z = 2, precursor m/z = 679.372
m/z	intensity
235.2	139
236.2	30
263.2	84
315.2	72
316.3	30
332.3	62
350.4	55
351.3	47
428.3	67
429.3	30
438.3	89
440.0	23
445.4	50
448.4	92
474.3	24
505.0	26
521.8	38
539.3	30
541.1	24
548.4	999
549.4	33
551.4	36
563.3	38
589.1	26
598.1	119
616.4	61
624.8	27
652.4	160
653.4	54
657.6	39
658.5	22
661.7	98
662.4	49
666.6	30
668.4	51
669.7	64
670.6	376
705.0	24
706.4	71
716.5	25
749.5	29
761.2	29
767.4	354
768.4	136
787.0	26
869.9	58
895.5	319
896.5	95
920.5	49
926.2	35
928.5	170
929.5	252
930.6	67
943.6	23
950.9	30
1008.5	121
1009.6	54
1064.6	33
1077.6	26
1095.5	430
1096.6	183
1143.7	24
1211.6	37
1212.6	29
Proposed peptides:
* YVSLKDTISGFK (firm)
Chemical formula: C63H100N14O19
Calculated mass: 1356.7289 Da
Matched intensity: 70%
Bond coverage: 10 of 11
Explained peaks: {"235.2": "a2", "263.2": "b2", "332.3": "b3-18", "438.3": "y4", "445.4": "b4-18", "448.4": "y8^2", "548.4": "y10^2", "551.4": "y5", "598.1": "y11^2", "652.4": "y6", "653.4": "y6 13C", "670.6": "precursor-18^2", "706.4": "b6", "749.5": "y7-18", "767.4": "y7", "768.4": "y7 13C", "895.5": "y8", "896.5": "y8 13C", "920.5": "b8", "1008.5": "y9", "1009.6": "y9 13C", "1064.6": "b10", "1077.6": "y10-18", "1095.5": "y10", "1096.6": "y10 13C", "1211.6": "b11", "1212.6": "b11 13C"}

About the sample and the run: Organisms in this study: Bathymodiolus thermophilus and Bathymodiolus azoricus. Sample details: material: gill tissue. The protease used was trypsin. Fragments were measured at unit resolution, so match them within 0.5 m/z.